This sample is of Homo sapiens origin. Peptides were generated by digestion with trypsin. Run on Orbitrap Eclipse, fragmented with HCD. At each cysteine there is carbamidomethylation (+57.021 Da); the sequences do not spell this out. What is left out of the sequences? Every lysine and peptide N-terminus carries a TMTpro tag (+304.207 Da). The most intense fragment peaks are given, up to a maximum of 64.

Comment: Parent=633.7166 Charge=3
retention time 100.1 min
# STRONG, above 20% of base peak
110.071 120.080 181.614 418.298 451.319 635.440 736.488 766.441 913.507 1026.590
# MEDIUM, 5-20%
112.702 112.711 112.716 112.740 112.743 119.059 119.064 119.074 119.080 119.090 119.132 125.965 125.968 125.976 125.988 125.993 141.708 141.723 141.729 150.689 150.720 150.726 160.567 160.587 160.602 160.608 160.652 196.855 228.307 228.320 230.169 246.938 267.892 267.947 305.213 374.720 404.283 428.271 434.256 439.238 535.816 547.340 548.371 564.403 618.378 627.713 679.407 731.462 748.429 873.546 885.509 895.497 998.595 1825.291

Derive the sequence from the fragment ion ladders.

The precursor sits at m/z 633.7166 with charge 3+, so the neutral mass is 1898.128 Da.

Starting from water plus a proton (19.018), the y series reads from the C-terminus:
y1 451.319: +432.301 = K(+304.21)
y2 564.403: +113.084 = L/I
y3 635.440: +71.037 = A
y4 736.488: +101.048 = T
y5 873.546: +137.058 = H
What is left from the last y ion to MH+: 1025.59 = residues left unassigned

Take a proton (1.007) as the start and read the b series from the N-terminus:
b1 418.298: +417.291 = L/I with the terminal +304.21
b3 679.407: +261.109 = tentatively F + N, order unknown
b4 766.441: +87.034 = S
b5 913.507: +147.066 = F
b6 1026.590: +113.083 = L/I

Together the steps give L(261.109 Da)SFLHTALK, with each open stretch written as its mass. Mass does not tell L from I, so L stands for either.

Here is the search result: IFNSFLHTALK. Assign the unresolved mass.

261.109: FN, 261.111 by calculation
Whole peptide: calculated 1898.127 Da, measured 1898.128.

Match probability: 0.99
Peak annotations: 451.32 [y1] | 913.51 [b5] | 110.07 [imm H] | 766.44 [b4] | 736.49 [y4] | 120.08 [imm F] | 635.44 [y3] | 1026.59 [b6] | 418.30 [b1] | 564.40 [y2] | 748.43 [b4-H2O] | 679.41 [b3] | 627.71 [precursor-H2O³⁺] | 895.50 [b5-H2O] | 428.27 [y5-H2O²⁺] | 885.51 [a5] | 305.21 [intact tag] | 998.60 [a6] | 873.55 [y5]